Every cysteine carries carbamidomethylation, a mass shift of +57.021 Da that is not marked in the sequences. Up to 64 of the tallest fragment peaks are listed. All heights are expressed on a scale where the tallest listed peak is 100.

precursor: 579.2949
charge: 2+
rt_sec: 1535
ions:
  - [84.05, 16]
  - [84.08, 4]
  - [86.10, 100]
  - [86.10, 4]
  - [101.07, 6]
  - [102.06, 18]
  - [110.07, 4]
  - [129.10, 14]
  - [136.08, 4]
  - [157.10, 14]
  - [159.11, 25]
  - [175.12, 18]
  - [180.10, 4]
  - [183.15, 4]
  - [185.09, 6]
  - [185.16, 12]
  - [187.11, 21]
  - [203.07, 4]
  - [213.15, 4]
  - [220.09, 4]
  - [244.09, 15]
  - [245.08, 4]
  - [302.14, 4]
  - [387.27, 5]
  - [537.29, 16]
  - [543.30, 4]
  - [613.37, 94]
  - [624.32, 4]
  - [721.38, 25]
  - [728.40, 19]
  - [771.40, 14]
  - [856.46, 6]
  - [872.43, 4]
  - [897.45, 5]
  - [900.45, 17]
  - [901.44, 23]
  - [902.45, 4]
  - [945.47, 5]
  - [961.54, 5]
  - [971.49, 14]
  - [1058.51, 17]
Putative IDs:
  VSDQDPEVLR | 0.99
Mods: none
Chemical formula: C48H80N14O19
Calculated monoisotopic mass: 1156.5724 Da
Share of listed intensity explained: 65%
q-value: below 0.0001
Observed mass: 1156.575 Da
Order taken from the database: P6-E7, V8-L9
Fragment matches:
84.05 Imm-E-H2O
86.10 Imm-L/I
101.07 Imm-Q
102.06 Imm-E
159.11 a2
175.12 y1
187.11 b2
203.07 int. SD
244.09 int. DQ
302.14 b3
387.27 y3
613.37 y5
728.40 y6
856.46 y7
971.49 y8
1058.51 y9
Likely also present: VRTEGIDELPSPHAGR, charge 3, m/z 578.64; its peaks: y5 537.29, y6 624.32, y7 721.38, b8 900.45

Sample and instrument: The specimen is from Microbacterium sp. Peptides were generated by digestion with trypsin. Mass spectrometer: Q Exactive HF.